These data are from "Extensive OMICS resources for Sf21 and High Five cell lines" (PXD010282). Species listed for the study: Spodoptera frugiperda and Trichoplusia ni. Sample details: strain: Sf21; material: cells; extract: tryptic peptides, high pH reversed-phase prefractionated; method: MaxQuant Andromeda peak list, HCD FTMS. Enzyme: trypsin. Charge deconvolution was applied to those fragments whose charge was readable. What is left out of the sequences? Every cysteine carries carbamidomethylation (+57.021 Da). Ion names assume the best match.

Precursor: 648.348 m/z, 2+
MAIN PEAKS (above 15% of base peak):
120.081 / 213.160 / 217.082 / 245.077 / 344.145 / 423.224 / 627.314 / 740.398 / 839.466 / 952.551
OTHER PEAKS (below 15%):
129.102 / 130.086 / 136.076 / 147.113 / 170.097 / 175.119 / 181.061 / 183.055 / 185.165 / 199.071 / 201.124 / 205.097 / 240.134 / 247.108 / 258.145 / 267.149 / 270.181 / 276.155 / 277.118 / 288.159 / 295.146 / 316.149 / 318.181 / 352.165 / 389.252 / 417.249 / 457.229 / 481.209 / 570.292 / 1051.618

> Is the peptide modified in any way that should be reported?
No, nothing to report.

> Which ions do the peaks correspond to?
120.081 = immonium F, 129.102 = y1-H2O, 130.086 = y1-NH3, 147.113 = y1, 185.165 = internal-VL-CO, 205.097 = internal-GF, 213.160 = internal-VL, 217.082 = a2, 245.077 = b2, 258.145 = y2-H2O, 267.149 = internal-FF-CO, 270.181 = internal-VIG, 276.155 = y2, 277.118 = internal-FE, 295.146 = internal-FF, 316.149 = a3, 318.181 = internal-IGF, 344.145 = b3, 352.165 = internal-GFF, 417.249 = internal-VIGF, 423.224 = y3, 457.229 = b4, 481.209 = internal-GFFE, 570.292 = y4, 627.314 = y5, 740.398 = y6, 839.466 = y7, 952.551 = y8, 1051.618 = y9

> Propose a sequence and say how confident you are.
DEVLVIGFFEK
Confidence: 99%
Could also be: none close

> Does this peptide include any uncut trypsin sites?
No missed cleavages.